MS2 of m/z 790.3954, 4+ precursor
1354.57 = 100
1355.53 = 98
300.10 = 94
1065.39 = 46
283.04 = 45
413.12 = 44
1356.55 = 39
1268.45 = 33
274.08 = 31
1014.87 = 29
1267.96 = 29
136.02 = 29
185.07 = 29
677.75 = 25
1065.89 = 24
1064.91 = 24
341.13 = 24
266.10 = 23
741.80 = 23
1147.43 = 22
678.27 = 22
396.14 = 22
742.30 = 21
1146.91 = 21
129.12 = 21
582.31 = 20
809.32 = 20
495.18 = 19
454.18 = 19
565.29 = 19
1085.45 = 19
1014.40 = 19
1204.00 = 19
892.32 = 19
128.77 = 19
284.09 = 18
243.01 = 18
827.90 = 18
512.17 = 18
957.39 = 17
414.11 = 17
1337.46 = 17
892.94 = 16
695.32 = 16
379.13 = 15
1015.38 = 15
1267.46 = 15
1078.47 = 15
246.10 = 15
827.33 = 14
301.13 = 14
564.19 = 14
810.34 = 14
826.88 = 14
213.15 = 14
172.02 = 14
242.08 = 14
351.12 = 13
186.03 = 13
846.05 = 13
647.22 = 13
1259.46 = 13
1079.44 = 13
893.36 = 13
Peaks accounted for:
m/z 341.13: y3+
m/z 454.18: y4+
m/z 582.31: y5+
m/z 695.32: y6+
m/z 809.32: y7+
m/z 1085.45: y9+
m/z 1354.57: y12+
m/z 677.75: y12++
m/z 741.80: y13++
m/z 827.33: y15++
m/z 892.32: y16++
m/z 957.39: y17++
m/z 1014.87: y18++
m/z 1065.39: y19++
m/z 1146.91: y20++
m/z 1204.00: y21++
m/z 1267.96: y23++
m/z 172.02: b2+
m/z 300.10: b3+
m/z 413.12: b4+
m/z 512.17: b5+
m/z 129.12: y1-H2O+
m/z 266.10: y2-H2O+
m/z 564.19: y5-H2O+
m/z 565.29: y5-NH3+
m/z 283.04: b3-NH3+
m/z 396.14: b4-NH3+
m/z 495.18: b5-NH3+
m/z 136.02: imm. Y
m/z 414.11: b4+ isotope
m/z 1355.53: y12+ isotope
Assignment: NGQLVIGANYTDEMGLKPGDEFNIQLGHK, probability 99%
Modifications: none
Chemical formula: C138H216N38O45S
Calculated monoisotopic mass: 3157.5502 Da
Explained intensity: 61%
Source protein: SpoVT-AbrB domain-containing protein (Tery_0493, Q118X5)
Species: Trichodesmium erythraeum
Order taken from the database: N1-G2, G7-A8, G15-L16, P18-D20, E21-F22, G27-K29

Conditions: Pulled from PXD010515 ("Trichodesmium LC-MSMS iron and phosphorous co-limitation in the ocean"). The sample originates from Trichodesmium erythraeum IMS101. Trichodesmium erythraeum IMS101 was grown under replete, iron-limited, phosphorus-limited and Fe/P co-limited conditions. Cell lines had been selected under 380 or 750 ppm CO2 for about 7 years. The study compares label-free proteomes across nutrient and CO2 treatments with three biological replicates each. Conditions of this sample: strain: IMS101. Enzyme: trypsin. Acquisition instrument: Orbitrap Fusion. Fragment m/z values are accurate only to about 0.5.